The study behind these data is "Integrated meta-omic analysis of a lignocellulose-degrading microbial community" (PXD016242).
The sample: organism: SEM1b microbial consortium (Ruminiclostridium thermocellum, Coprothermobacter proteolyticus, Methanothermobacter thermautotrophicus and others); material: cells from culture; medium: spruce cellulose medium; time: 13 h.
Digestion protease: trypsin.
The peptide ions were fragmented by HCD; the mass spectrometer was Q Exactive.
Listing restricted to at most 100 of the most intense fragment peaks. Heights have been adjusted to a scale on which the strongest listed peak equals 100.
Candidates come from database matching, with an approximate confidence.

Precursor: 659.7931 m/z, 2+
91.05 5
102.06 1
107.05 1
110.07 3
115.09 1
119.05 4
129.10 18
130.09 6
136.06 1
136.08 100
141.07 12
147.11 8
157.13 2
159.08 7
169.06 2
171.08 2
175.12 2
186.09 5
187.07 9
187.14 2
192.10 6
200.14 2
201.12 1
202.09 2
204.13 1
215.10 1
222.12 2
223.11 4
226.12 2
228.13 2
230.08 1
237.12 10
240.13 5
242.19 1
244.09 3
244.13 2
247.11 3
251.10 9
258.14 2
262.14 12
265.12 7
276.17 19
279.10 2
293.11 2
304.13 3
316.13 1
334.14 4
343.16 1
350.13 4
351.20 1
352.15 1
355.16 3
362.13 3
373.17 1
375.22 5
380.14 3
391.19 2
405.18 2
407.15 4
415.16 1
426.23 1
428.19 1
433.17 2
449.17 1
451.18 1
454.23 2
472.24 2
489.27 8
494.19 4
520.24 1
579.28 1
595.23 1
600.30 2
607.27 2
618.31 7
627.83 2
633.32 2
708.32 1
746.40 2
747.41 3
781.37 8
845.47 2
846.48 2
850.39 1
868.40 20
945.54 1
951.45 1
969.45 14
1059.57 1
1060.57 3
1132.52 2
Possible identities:
1. AN(+0.98)YTSYENIDK - 98%
Monoisotopic mass: 1317.5725 Da
Precursor error: -0.6 ppm
Share of listed intensity explained: 71%
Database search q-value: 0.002
Protein match: Elongation factor Tu (tuf, A3DJ00)
Location: 42-52
Protein's organism: Acetivibrio thermocellus
Measured neutral mass: 1317.572 Da
Peak annotations: imm(E) 102.06 | y1-H2O 129.10 | y1-NH3 130.09 | imm(Y) 136.08 | y1 147.11 | a2 159.08 | b2-H2O 169.06 | b2 187.07 | int. NI-CO 200.14 | int. SY-CO 223.11 | int. NI 228.13 | int. YT-CO 237.12 | int. EN 244.09 | y2-H2O 244.13 | int. YT-H2O 247.11 | int. SY 251.10 | y2 262.14 | int. YT 265.12 | int. N(+0.98)Y 279.10 | int. YE 293.11 | int. YTS-H2O 334.14 | int. NID 343.16 | b3 350.13 | int. YTS 352.15 | int. N(+0.98)YT-H2O 362.13 | y3 375.22 | int. N(+0.98)YT 380.14 | y6 2+ 391.19 | int. YEN 407.15 | b4-H2O 433.17 | b4 451.18 | y4-NH3 472.24 | y4 489.27 | int. SYEN 494.19 | int. YENI 520.24 | y5-H2O 600.30 | y5 618.31 | y6 781.37 | y7-H2O 850.39 | y7 868.40 | y8-H2O 951.45 | y8 969.45 | y9 1132.52